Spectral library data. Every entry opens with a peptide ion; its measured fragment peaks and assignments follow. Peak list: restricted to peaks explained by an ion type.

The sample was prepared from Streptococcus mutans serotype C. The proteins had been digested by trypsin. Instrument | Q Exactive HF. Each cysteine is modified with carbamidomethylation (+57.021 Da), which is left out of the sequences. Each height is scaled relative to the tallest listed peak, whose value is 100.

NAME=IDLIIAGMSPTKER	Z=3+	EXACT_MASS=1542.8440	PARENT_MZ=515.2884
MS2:
(157.133,19) (int IA-CO)
(175.118,19) (y1)
(185.128,15) (int IA)
(199.180,56) (int LI-CO)
(201.123,70) (a2)
(227.175,32) (int LI)
(229.118,77) (b2)
(242.150,14) (int IAG)
(342.202,54) (b3)
(359.197,12) (y6++)
(453.228,22) (y8++)
(488.746,36) (y9++)
(533.307,16) (y4)
(545.290,22) (y10++)
(717.387,46) (y6)
(848.426,14) (y7)
(905.449,90) (y8)
(976.486,100) (y9)
(1089.572,39) (y10)
END
Conf.: firm, 99%

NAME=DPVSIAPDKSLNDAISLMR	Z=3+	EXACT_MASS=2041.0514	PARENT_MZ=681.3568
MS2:
(169.134,12) (int PV-CO)
(173.128,36) (int SI-CO)
(175.119,34) (y1)
(185.092,58) (a2)
(197.129,10) (int PV)
(201.123,67) (int SI)
(213.087,87) (b2)
(230.076,11) (int ND)
(284.124,12) (int APD)
(284.159,12) (a3)
(294.146,22) (b3-H2O)
(312.155,46) (b3)
(341.182,32) (int PDK)
(343.159,13) (int LND)
(381.176,60) (b4-H2O)
(399.188,24) (b4)
(428.213,12) (int PDKS)
(494.262,11) (b5-H2O)
(506.275,54) (y4)
(619.359,27) (y5)
(624.342,27) (y11++)
(690.396,54) (y6)
(730.380,68) (y13++)
(765.899,42) (y14++)
(805.423,27) (y7)
(865.960,20) (y16++)
(866.458,28) (y16++ iso1)
(919.463,57) (y8)
(1032.559,39) (y9)
(1119.576,100) (y10)
(1362.696,11) (y12)
(1459.743,32) (y13)
END
Conf.: firm, 99%

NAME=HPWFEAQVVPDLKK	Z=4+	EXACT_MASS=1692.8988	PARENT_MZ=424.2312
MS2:
(120.081,55) (F immonium)
(129.102,62) (y1-H2O)
(130.086,6) (y1-NH3)
(147.113,20) (y1)
(194.649,16) (y3++)
(200.103,26) (int AQ)
(213.087,42) (int PD)
(235.118,72) (b2)
(242.187,18) (int LK)
(275.208,14) (y2)
(284.140,8) (int PW)
(300.688,21) (y5++)
(326.171,24) (int PDL)
(388.291,22) (y3)
(403.186,33) (b3-H2O)
(421.199,8) (b3)
(454.265,17) (int PDLK)
(503.320,15) (y4)
(550.253,13) (b4-H2O)
(568.265,24) (b4)
(600.370,100) (y5)
(679.294,25) (b5-H2O)
(697.308,19) (b5)
(699.437,23) (y6)
(798.506,7) (y7)
END
Conf.: firm, 99%

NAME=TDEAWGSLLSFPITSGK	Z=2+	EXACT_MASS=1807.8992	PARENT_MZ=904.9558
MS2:
(129.102,17) (y1-H2O)
(130.086,9) (y1-NH3)
(147.113,13) (y1)
(159.091,23) (W immonium)
(189.087,11) (a2)
(204.135,7) (y2)
(217.082,39) (b2)
(245.077,7) (int DE)
(291.164,15) (y3)
(312.193,7) (int PIT)
(316.114,14) (int DEA)
(346.124,34) (b3)
(392.213,33) (y4)
(399.152,8) (b4-H2O)
(417.161,26) (b4)
(584.334,7) (y6-H2O)
(602.350,100) (y6)
(603.246,9) (b5)
(749.419,31) (y7)
(836.450,45) (y8)
(842.372,7) (b8-H2O)
(949.536,32) (y9)
(1062.624,18) (y10)
(1149.649,14) (y11)
(1206.674,52) (y12)
(1392.739,17) (y13)
END
Conf.: firm, 99%